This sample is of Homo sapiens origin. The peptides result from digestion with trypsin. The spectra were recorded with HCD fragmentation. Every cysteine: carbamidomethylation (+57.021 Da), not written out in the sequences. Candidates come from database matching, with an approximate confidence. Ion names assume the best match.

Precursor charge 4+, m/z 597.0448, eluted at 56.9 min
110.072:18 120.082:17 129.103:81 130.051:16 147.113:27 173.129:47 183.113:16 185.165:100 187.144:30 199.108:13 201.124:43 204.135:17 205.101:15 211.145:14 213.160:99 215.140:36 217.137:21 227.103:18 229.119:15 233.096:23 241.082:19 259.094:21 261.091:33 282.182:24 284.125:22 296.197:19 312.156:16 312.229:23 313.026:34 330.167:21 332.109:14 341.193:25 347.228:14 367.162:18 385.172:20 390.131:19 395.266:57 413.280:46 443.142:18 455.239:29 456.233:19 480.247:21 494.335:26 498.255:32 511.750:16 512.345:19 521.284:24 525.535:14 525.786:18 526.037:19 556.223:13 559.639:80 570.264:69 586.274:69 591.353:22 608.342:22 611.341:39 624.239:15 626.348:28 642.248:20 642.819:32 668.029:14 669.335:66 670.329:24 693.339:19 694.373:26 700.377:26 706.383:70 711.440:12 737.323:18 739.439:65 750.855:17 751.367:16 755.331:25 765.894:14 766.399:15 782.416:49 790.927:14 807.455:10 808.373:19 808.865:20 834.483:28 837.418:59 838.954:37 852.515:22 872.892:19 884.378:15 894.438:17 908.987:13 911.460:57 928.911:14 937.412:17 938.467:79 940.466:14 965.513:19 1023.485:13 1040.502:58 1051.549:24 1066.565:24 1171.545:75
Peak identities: {"y1+ +K": 147.113, "y2+ +G": 204.135, "y3+ +H": 341.193, "y4+ +N": 455.239, "y5+ +D": 570.264, "y6+ +V": 669.335, "y7+ +L": 782.416, "y8+ +E": 911.460, "y8++": 456.233, "y9+ +E": 1040.502, "y10+ +M": 1171.545, "y10++": 586.274, "y11++ +I": 642.819, "y12++ +T": 693.339, "y13++ +D": 750.855, "y14++ +D": 808.373, "y15++ +E": 872.892, "y16++ +E": 937.412, "b2+ +VL": 213.160, "b3+ +V": 312.229, "b4+ +T": 413.280, "b5+ +V": 512.345, "y1-H2O+": 129.103, "y8-NH3+": 894.438, "y9-NH3+": 1023.485, "y9-H2O++": 511.750, "b4-H2O+": 395.266, "b5-H2O+": 494.335, "a2+": 185.165, "int(TVE-H2O)": 312.156, "int(TVE)": 330.167, "int(DDT)": 332.109, "int(MEE)": 390.131, "imm. H": 110.072}
Proposed sequence: VLVTVEEDDTIMEELVDNHGK (prob. 99%)
Modified residues: none; Error: +3.5 ppm; Matched intensity: 43%; Bonds covered: 19 of 20; Protein match: N-acetylneuraminate-9-phosphate synthase (NANS, Q9NR45); Location: 335-355